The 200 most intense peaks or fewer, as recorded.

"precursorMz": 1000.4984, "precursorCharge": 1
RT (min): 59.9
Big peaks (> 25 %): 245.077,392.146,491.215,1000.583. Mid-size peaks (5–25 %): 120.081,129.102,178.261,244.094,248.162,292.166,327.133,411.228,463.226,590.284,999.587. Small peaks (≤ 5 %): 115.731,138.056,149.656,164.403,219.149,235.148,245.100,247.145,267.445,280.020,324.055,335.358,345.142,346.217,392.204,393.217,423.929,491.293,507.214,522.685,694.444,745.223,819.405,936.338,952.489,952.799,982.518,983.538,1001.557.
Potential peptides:
#1 DEFVVYKT: very strong, 98%
Molecular formula: C47H69N9O15 | Monoisotopic mass: 999.4913 Da | Error: -0.2 ppm | Source protein: Protein mono-ADP-ribosyltransferase PARP4 (PARP4, Q9UKK3)
Fragment ions:
- b3, 392.146
- b4, 491.215
- b2, 245.077
- int YK, 292.166
- y3, 411.228
- y2, 248.162
- imm(F), 120.081
- b5, 590.284
- int FV, 247.145
- y3-H2O, 393.217
- int FV-CO, 219.149

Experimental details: The sample is from Homo sapiens. Digestion protocol: none (no protease). Fragment ions were generated by HCD.